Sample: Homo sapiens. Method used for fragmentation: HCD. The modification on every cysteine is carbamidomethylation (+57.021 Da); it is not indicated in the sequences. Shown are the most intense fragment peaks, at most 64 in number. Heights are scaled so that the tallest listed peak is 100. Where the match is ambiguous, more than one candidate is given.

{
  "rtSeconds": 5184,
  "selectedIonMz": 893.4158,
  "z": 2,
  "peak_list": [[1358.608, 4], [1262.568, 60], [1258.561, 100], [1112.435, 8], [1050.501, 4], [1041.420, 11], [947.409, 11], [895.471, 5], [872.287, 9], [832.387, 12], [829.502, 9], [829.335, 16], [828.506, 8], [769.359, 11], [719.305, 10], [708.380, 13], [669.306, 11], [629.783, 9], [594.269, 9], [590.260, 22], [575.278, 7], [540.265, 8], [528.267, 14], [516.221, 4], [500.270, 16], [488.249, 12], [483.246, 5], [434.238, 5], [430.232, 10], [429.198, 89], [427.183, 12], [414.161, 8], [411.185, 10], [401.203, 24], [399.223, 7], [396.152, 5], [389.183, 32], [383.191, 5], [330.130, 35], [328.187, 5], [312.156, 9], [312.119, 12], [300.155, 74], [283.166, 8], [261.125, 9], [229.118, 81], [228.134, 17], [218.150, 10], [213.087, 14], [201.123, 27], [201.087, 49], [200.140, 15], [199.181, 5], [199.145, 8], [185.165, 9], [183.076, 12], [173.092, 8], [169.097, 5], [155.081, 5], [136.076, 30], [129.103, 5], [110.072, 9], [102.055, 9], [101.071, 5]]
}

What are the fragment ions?
218.15 = y(2), 430.23 = y(4), 590.26 = y(5), 719.31 = y(6), 832.39 = y(7), 947.41 = y(8), 1258.56 = y(11), 629.78 = y(11)²⁺, 229.12 = b(2), 300.16 = b(3), 429.20 = b(4), 528.27 = b(5), 129.10 = y(1)-H2O, 200.14 = y(2)-H2O, 411.19 = b(4)-H2O, 201.12 = a(2), 401.20 = a(4), 500.27 = a(5), 173.09 = int EA-CO, 183.08 = int EA-H2O, 201.09 = int EA, 213.09 = int PD, 312.12 = int EAE-H2O, 312.16 = int VPD, 328.19 = int VDL, 330.13 = int EAE, 427.18 = int PDVD, 540.27 = int PDVDL, 669.31 = int PDVDLE, 102.06 = imm(E)

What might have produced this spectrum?
VEAEVPDVDLECPDAK 0.99

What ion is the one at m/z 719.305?
m/z 719.305 is y(6): the last 6 residues (ECPDAK), charge 1+.